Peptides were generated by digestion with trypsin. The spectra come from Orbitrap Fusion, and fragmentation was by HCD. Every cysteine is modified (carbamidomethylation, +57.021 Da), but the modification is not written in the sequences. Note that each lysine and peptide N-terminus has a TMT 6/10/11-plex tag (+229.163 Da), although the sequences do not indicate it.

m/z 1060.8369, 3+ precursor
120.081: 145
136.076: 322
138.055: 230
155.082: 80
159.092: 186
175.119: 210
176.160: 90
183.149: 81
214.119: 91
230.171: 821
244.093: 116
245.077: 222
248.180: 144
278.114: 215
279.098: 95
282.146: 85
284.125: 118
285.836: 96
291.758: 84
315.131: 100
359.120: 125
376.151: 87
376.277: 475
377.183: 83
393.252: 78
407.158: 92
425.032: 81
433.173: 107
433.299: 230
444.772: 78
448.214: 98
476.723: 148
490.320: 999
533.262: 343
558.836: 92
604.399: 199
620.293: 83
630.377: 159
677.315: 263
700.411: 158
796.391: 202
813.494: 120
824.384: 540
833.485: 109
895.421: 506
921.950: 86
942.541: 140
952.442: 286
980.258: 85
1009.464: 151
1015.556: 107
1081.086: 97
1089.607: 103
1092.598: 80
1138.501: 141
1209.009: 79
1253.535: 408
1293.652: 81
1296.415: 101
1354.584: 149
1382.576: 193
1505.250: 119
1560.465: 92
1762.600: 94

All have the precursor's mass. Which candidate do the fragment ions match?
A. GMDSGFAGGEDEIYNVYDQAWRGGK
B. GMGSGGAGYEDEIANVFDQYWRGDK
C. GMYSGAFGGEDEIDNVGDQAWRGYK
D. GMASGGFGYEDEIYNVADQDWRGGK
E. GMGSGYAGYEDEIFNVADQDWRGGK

It's A: GMDSGFAGGEDEIYNVYDQAWRGGK. Counting the matched b and y ions gives 13 for A, 1 for B, 2 for C, 3 for D and 3 for E.

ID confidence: 99%
Peak annotations: Imm-F (120.081), Imm-Y (136.076), Imm-W (159.092), internal-NV (214.119), tag ion (230.171), internal-DQ (244.093), internal-ED (245.077), internal-YN (278.114), internal-YD (279.098), internal-DQA (315.131), internal-GGED (359.120), y(1) (376.277), internal-YNV (377.183), internal-YDQ (407.158), y(2) (433.299), y(3) (490.320), b(3) (533.262), b(4) (620.293), b(5) (677.315), a(6) (796.391), b(6) (824.384), b(7) (895.421), b(8) (952.442), b(9) (1009.464), b(10) (1138.501), b(11) (1253.535), a(12) (1354.584), b(12) (1382.576)